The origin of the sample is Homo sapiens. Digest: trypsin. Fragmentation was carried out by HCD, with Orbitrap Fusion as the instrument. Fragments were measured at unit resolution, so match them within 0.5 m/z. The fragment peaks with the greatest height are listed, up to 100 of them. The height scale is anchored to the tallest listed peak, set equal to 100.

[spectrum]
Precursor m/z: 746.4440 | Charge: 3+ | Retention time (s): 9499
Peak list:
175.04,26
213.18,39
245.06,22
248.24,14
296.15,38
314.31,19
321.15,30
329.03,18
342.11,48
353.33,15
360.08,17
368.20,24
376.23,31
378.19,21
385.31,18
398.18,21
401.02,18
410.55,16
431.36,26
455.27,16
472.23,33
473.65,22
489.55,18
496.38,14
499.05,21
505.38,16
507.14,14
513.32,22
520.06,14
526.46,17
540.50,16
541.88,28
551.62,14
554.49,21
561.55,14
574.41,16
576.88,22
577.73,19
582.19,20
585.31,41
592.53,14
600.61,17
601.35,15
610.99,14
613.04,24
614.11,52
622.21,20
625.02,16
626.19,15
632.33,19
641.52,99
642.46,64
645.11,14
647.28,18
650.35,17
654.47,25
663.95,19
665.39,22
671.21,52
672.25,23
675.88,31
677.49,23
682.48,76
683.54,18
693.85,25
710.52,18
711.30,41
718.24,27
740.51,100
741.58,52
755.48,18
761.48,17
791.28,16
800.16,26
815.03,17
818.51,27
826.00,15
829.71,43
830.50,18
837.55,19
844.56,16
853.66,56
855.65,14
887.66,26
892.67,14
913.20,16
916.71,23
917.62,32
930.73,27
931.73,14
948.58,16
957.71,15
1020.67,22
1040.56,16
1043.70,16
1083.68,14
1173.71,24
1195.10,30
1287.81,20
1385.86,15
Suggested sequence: (+229.16)-GILQVLPDEITFPLSPLR, probability 99%
Chemical formula: C102[13C]4H174N23[15N]O28
Monoisotopic mass: 2236.3034 Da
Error: +3.0 ppm
Intensity explained: 22%
Cleavages seen: 11 of 17
From protein: Isoform 5 of Synaptotagmin-like protein 2 (SYTL2, Q9HCH5-7)
Location: 91-108
Organism: Homo sapiens
Precursor neutral mass: 2236.310 Da
Order not shown by the fragments: G1-Q4, V5-L6, D8-E9, P16-L17
Annotated peaks:
| m/z | ion |
|---|---|
| 175.04 | y1 |
| 342.11 | y6++ |
| 385.31 | y3 |
| 472.23 | y4 |
| 585.31 | y5 |
| 641.52 | b4 |
| 654.47 | b10++ |
| 682.48 | y6 |
| 683.54 | y6 isotope |
| 829.71 | y7 |
| 853.66 | b6 |
| 930.73 | y8 |
| 931.73 | y8 isotope |
| 1043.70 | y9 |
| 1287.81 | y11 |